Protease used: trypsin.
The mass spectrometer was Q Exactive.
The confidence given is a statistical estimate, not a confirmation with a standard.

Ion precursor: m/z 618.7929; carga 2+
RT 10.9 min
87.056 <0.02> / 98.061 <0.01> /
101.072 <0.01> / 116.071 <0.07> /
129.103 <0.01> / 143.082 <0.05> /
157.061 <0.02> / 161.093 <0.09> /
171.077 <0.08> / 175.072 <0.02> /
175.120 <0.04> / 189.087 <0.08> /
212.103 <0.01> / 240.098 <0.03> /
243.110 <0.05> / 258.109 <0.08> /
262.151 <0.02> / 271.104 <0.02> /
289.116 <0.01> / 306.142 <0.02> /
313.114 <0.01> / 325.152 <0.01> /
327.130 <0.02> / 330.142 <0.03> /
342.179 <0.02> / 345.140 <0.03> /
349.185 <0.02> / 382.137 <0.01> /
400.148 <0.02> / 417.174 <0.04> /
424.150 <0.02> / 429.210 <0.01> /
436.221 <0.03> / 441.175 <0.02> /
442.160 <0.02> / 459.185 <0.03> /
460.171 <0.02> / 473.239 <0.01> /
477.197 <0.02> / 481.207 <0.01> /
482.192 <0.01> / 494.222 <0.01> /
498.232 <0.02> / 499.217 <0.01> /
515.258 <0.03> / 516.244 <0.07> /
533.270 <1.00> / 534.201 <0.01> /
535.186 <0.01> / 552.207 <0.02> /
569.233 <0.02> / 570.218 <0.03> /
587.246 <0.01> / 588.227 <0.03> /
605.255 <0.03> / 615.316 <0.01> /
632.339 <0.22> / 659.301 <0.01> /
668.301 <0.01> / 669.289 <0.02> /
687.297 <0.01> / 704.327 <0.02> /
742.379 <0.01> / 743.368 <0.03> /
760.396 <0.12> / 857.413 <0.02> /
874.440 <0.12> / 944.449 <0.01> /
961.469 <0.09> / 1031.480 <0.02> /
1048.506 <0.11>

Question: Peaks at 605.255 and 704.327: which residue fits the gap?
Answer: The spacing comes out at 99.072. That corresponds to valine (V), residue mass 99.068.

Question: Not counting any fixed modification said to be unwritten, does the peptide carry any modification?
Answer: No, nothing to report.

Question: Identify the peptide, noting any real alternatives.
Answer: STSSNQVPSSSR
Assignment confidence: high, 99%

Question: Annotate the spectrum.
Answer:
y1	175.120
y2	262.151
y3	349.185
y4	436.221
y5	533.270
y6	632.339
y7	760.396
y8	874.440
y9	961.469
y10	1048.506
b2	189.087
b5	477.197
b6	605.255
b7	704.327
y5-H2O	515.258
y5-NH3	516.244
y6-NH3	615.316
y7-NH3	743.368
y8-NH3	857.413
y8-NH3++	429.210
y9-NH3	944.449
y10-NH3	1031.480
b2-H2O	171.077
b3-H2O	258.109
b4-H2O	345.140
b5-H2O	459.185
b5-NH3	460.171
b6-H2O	587.246
b6-NH3	588.227
b7-NH3	687.297
a2	161.093
int(SS-H2O)	157.061
int(SS)	175.072
int(NQ)	243.110
int(SSN-H2O)	271.104
int(SSN)	289.116
int(SNQ)	330.142
int(NQV)	342.179
int(SSNQ)	417.174
immonium N	87.056
immonium Q	101.072

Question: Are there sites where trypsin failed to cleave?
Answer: No, none.